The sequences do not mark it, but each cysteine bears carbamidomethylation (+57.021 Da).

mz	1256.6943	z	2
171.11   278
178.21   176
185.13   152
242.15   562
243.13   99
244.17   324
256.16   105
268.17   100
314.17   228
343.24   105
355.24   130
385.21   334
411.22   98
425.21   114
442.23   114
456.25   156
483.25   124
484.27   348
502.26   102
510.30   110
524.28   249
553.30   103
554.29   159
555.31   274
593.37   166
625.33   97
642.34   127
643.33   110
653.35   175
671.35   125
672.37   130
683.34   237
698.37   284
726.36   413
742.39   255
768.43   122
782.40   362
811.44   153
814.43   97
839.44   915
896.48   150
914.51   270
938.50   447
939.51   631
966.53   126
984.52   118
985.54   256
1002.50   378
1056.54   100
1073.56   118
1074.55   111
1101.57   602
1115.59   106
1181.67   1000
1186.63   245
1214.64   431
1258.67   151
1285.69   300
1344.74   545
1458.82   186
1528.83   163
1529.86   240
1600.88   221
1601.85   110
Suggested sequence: VAALEASGTLAALYPVAFSSHLVPK
Probability: 0.99
Mods: none | Theoretical neutral mass: 2511.3737 Da | Precursor error: +0.1 ppm | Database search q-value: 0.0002 | Precursor neutral mass: 2511.374 Da | Order not shown by the fragments: V1-A2, G8-A11, A12-L13, P15-V16, F18-S20, H21-L22, P24-K25
Peak labels: y11 at 1181.67 | b3 at 242.15 | y12 at 1344.74 | b9-H2O at 782.40 | b5 at 484.27 | AALE internal at 385.21 | y2 at 244.17 | b2 at 171.11 | b6 at 555.31 | y8 at 914.51 | y9 at 985.54 | ALE internal at 314.17 | y5 at 593.37 | y14 at 1528.83 | y8-H2O at 896.48 | b4 at 355.24 | b7 at 642.34 | b11-H2O at 966.53 | SSHL internal at 425.21 | AAL internal at 256.16 | y3 at 343.24 | PVAFS internal at 502.26 | PVA internal at 268.17

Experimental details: The sample: material: cells. The proteins were cleaved with trypsin. Run on Orbitrap Fusion Lumos.